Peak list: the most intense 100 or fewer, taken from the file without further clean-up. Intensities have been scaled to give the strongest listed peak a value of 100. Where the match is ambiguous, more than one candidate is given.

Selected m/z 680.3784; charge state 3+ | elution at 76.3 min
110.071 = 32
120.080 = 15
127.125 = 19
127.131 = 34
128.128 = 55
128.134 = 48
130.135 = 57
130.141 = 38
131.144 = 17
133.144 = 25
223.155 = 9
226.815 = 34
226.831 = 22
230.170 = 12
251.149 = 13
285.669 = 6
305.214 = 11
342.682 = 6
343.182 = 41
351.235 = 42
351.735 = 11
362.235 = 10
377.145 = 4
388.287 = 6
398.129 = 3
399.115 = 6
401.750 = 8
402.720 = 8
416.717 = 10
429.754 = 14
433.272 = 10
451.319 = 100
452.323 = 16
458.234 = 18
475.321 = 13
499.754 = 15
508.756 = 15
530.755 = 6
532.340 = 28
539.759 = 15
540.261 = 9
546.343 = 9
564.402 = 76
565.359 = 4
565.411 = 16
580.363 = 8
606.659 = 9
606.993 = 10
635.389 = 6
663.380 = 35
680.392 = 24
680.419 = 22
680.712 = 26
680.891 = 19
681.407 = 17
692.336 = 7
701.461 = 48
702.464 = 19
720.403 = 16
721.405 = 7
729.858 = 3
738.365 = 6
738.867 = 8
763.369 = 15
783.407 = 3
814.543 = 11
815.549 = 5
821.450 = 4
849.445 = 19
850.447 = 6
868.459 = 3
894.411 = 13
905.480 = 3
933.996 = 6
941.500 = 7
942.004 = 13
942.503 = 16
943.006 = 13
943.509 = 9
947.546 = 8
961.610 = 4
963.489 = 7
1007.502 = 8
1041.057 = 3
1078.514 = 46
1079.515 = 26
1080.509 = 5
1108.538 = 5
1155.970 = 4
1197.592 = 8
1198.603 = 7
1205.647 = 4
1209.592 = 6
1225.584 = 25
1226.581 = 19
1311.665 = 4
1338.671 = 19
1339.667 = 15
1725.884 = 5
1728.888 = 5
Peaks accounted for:
451.319,y1+ +K[TMTpro]
564.402,y2+ +L
701.461,y3+ +H
351.235,y3++
814.543,y4+ +I
961.610,y5+ +F
362.235,b1+ +[TMTpro]-G
475.321,b2+ +L
532.340,b3+ +G
663.380,b4+ +M
720.403,b5+ +G
849.445,b6+ +E
963.489,b7+ +N
1078.514,b8+ +D
1225.584,b9+ +F
1338.671,b10+ +I
738.365,b11++ +H
729.858,b11-NH3++
635.389,a4+
821.450,a6+
1197.592,a9+
223.155,internal IH-CO
251.149,internal IH
377.145,internal NDF
110.071,H immonium
120.080,F immonium
305.214,cleaved tag
127.125,tag reporter
127.131,tag reporter
128.128,tag reporter
128.134,tag reporter
130.135,tag reporter
130.141,tag reporter
131.144,tag reporter
133.144,tag reporter
351.735,y3++ isotope
452.323,y1+ isotope
565.411,y2+ isotope
702.464,y3+ isotope
721.405,b5+ isotope
738.867,b11++ isotope
815.549,y4+ isotope
850.447,b6+ isotope
1079.515,b8+ isotope
1080.509,b8+ 2nd isotope
1198.603,a9+ isotope
1226.581,b9+ isotope
1339.667,b10+ isotope
Suggested sequence: [TMTpro]-GLGMGENDFIHLK[TMTpro]
Estimated probability: 99%
Modified residues: a TMTpro tag on the N-terminus and a TMTpro tag on K13 | Theoretical neutral mass: 2038.1167 Da | Precursor error: -1.6 ppm | Matched intensity: 65% | Bond coverage: 12 of 12 | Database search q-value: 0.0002 | Organism: Bdellovibrio bacteriovorus | Measured neutral mass: 2038.113 Da | Residues the ladder does not order: none
Likely interfering peptide: [TMTpro]-QHDFTTLMASFGPER [z=3] - y4+ 458.234, y6+ 692.336, y7+ 763.369, y8+ 894.411, y9+ 1007.502, y10+ 1108.538, y11+ 1209.592

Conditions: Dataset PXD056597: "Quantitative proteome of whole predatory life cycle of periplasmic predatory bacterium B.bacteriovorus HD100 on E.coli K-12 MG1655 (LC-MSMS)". The sample was taken from Bdellovibrio bacteriovorus HD100. Experimental condition: strain: HD100 and K-12 MG1655; material: cell pellet; genotype: wild type; medium: Ca/HEPES buffer. For digestion, trypsin was used. Spectrometer: Orbitrap Fusion Lumos.